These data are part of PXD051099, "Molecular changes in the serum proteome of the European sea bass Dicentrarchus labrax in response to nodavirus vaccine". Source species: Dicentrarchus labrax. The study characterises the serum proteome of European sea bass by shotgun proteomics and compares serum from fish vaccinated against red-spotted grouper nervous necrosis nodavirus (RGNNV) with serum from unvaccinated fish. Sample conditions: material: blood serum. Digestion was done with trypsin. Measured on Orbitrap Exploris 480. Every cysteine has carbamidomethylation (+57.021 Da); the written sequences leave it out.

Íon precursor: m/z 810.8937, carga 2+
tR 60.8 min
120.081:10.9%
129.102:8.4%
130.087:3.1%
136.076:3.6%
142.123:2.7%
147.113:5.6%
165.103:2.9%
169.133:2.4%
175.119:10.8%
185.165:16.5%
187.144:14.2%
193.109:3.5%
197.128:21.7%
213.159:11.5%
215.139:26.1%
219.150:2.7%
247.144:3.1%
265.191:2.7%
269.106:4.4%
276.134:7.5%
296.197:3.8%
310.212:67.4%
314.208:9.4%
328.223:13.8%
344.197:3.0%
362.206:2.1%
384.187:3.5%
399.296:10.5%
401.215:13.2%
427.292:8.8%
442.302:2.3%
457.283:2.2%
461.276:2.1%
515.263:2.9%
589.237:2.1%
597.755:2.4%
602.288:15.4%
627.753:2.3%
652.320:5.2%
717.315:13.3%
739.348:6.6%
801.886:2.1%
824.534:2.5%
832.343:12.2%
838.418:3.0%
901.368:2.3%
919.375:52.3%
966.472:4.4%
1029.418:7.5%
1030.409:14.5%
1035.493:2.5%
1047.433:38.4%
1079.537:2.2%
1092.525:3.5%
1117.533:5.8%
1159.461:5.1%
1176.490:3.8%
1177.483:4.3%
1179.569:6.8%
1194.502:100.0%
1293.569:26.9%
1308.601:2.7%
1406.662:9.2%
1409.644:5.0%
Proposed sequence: LTLVFQSDDSNPER
Probability correct: 99%
Modifications: none
Calculated monoisotopic mass: 1619.7791 Da
Intensity explained: 84%
Bonds covered: 10 of 13
Order not fixed by the main ion series: L1-T2, S10-N11, P12-E13
Fragment matches:
120.081:10.9% immonium F
129.102:8.4% ?
130.087:3.1% ?
136.076:3.6% ?
142.123:2.7% ?
147.113:5.6% ?
165.103:2.9% ?
169.133:2.4% ?
175.119:10.8% y1
185.165:16.5% LV-CO internal
187.144:14.2% a2
193.109:3.5% ?
197.128:21.7% b2-H2O
213.159:11.5% LV internal
215.139:26.1% b2
219.150:2.7% VF-CO internal
247.144:3.1% VF internal
265.191:2.7% ?
269.106:4.4% ?
276.134:7.5% FQ internal
296.197:3.8% TLV-H2O internal
310.212:67.4% b3-H2O
314.208:9.4% TLV internal
328.223:13.8% b3
344.197:3.0% ?
362.206:2.1% ?
384.187:3.5% y3-NH3
399.296:10.5% a4
401.215:13.2% y3
427.292:8.8% b4
442.302:2.3% ?
457.283:2.2% ?
461.276:2.1% TLVF internal
515.263:2.9% ?
589.237:2.1% y10-NH3^2
597.755:2.4% y10^2
602.288:15.4% y5
627.753:2.3% ?
652.320:5.2% ?
717.315:13.3% y6
739.348:6.6% ?
801.886:2.1% p-H2O^2
824.534:2.5% ?
832.343:12.2% y7
838.418:3.0% ?
901.368:2.3% y8-H2O
919.375:52.3% y8
966.472:4.4% ?
1029.418:7.5% y9-H2O
1030.409:14.5% y9-NH3
1035.493:2.5% ?
1047.433:38.4% y9
1079.537:2.2% ?
1092.525:3.5% ?
1117.533:5.8% ?
1159.461:5.1% ?
1176.490:3.8% y10-H2O
1177.483:4.3% y10-NH3
1179.569:6.8% ?
1194.502:100.0% y10
1293.569:26.9% y11
1308.601:2.7% ?
1406.662:9.2% y12
1409.644:5.0% ?